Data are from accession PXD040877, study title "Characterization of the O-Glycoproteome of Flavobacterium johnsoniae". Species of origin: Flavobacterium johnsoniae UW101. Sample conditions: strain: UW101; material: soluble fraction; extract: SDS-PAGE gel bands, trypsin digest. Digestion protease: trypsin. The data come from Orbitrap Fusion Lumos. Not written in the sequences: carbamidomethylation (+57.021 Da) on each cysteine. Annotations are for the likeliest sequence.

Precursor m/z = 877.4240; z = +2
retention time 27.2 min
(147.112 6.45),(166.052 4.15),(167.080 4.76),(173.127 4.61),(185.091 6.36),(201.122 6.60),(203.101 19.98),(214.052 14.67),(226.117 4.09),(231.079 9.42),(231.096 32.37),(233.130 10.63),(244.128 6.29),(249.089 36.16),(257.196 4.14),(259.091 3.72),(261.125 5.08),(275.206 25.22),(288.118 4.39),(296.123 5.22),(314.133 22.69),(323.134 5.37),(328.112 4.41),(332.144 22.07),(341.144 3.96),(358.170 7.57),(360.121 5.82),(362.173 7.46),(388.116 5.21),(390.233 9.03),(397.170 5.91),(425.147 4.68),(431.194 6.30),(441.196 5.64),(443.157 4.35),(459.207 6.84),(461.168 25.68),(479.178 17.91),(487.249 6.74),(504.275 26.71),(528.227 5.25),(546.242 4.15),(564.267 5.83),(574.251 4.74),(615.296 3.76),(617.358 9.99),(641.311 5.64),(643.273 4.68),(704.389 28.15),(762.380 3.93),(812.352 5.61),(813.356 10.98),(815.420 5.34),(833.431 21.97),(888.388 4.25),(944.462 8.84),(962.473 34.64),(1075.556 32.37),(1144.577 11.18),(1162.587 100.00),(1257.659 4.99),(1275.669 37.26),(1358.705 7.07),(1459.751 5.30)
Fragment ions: 147.11 = y1 +K; 275.21 = y2 +K; 390.23 = y3 +D; 504.28 = y4 +N; 617.36 = y5 +I; 704.39 = y6 +S; 833.43 = y7 +E; 962.47 = y8 +E; 1075.56 = y9 +L; 1162.59 = y10 +S; 1275.67 = y11 +I; 762.38 = y13++ +TM[Oxidation]; 231.10 = b2 +TE; 332.14 = b3 +T; 479.18 = b4 +M[Oxidation]; 257.20 = y2-H2O; 487.25 = y4-NH3; 815.42 = y7-H2O; 944.46 = y8-H2O; 1144.58 = y10-H2O; 1257.66 = y11-H2O; 1358.71 = y12-CH4SO; 1459.75 = y13-CH4SO; 314.13 = b3-H2O; 461.17 = b4-H2O; 574.25 = b5-H2O; 615.30 = b6-CH4SO; 203.10 = a2; 173.13 = int. IS-CO; 201.12 = int. IS; 231.08 = int. TM[Oxidation]-H2O; 233.13 = int. M[Oxidation]I-CO; 244.13 = int. DK; 249.09 = int. TM[Oxidation]; 259.09 = int. EE; 261.13 = int. M[Oxidation]I; 358.17 = int. NDK; 362.17 = int. TM[Oxidation]I; 459.21 = int. SLEE
Candidates, best first:
#1 TETM[Oxidation]ISLEESINDKK - 0.99
Error: -6.7 ppm | Share of listed intensity explained: 82% | Bond coverage: 13 of 14 | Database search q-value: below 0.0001 | Protein match: Transcriptional regulator, AsnC family (Fjoh_2805, A5FG46)